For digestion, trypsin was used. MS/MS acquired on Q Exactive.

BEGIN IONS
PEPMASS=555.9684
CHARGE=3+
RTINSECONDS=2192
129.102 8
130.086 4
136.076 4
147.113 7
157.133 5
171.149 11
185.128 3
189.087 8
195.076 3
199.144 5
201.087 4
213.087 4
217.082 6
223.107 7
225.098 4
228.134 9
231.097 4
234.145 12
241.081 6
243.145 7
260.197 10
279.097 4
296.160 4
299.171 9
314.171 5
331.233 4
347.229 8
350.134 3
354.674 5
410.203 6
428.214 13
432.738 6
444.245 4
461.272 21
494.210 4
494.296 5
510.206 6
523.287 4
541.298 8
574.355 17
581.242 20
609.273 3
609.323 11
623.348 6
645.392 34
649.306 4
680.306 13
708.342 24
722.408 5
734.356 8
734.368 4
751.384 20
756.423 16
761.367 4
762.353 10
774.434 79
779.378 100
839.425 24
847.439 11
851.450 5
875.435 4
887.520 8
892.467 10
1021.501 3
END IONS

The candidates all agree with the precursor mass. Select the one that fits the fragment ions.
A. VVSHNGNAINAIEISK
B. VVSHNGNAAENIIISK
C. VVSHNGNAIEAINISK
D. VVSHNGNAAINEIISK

C, namely VVSHNGNAIEAINISK. Looking at matched b and y ions, we get 11 for A, 9 for B, 14 for C and 9 for D.

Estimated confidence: 99%
Identified fragments:
mz,ion
147.113,y1
234.145,y2
347.229,y3
461.272,y4
574.355,y5
645.392,y6
774.434,y7
887.520,y8
199.144,b2
708.342,b7
354.674,b7++
779.378,b8
892.467,b9
1021.501,b10
129.102,y1-H2O
130.086,y1-NH3
444.245,y4-NH3
756.423,y7-H2O
761.367,b8-H2O
762.353,b8-NH3
875.435,b9-NH3
751.384,b15-H2O++
171.149,a2
157.133,int. AI-CO
185.128,int. AI
201.087,int. EA
225.098,int. SH
228.134,int. IN
296.160,int. AIE-H2O
299.171,int. NAI
314.171,int. AIE
428.214,int. NAIE
Probably mixed in: EEEIDYAIK (2+), giving y2 260.197, y3 331.233, y4 494.296, y5 609.323, y6 722.408, y7 851.450